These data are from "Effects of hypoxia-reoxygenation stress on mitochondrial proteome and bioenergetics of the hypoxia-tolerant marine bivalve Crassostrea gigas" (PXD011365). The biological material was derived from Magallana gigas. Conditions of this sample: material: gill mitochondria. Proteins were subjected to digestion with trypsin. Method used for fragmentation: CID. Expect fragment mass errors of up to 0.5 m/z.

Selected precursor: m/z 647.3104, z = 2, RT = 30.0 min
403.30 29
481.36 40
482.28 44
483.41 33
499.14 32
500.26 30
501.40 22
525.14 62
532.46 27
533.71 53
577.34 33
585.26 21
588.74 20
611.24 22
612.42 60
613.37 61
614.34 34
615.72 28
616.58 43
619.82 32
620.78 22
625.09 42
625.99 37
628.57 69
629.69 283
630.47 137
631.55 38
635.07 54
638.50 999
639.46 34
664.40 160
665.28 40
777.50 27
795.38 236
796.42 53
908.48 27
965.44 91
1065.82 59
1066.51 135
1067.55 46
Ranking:
  LNTGLMSNNSDK 99%
Backbone bonds with an ion: 6 of 11; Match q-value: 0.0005; Observed mass: 1292.606 Da; Order taken from the database: L1-N2, N8-K12
Ion assignments: 481.36 b(5)-18, 482.28 b(5)-17, 577.34 y(5), 612.42 b(6)-18, 613.37 b(6)-17, 638.50 precursor-18^2+, 664.40 y(6), 665.28 y(6) M+1, 795.38 y(7), 796.42 y(7) M+1, 908.48 y(8), 965.44 y(9), 1066.51 y(10), 1067.55 y(10) M+1